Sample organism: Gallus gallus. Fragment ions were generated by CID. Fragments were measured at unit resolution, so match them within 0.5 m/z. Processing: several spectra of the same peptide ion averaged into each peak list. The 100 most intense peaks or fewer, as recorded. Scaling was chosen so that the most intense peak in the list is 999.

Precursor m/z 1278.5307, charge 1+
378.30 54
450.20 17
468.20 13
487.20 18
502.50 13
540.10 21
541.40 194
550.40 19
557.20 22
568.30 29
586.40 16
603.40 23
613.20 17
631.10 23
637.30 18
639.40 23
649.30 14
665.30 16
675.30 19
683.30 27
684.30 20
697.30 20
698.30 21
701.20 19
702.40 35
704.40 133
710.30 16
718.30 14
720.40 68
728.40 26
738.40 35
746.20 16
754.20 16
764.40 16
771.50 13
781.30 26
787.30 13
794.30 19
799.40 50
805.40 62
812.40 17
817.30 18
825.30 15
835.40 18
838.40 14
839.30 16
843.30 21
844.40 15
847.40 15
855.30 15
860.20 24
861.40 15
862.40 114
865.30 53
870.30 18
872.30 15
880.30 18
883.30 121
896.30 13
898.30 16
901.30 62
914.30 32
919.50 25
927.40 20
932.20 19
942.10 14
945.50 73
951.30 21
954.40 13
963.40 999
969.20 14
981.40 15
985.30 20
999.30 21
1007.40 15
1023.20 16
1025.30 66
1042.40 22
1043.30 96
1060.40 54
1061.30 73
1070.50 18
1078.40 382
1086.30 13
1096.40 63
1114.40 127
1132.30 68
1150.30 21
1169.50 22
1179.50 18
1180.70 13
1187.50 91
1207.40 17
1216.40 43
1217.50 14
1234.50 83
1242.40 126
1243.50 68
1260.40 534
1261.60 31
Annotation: y4 at 541.40, y5 at 704.40, y7 at 862.40, b8-H2O at 883.30, y8 at 963.40, b9-H2O at 1043.30, y9 at 1078.40, b10-H2O at 1114.40, precursor-H2O at 1260.40
Shortlist: {"AEDTGTYYC[Carbamidomethyl]AK": "99%"}
Elemental formula: C54H79N13O21S | Matched intensity: 51% | Bonds covered: 5 of 10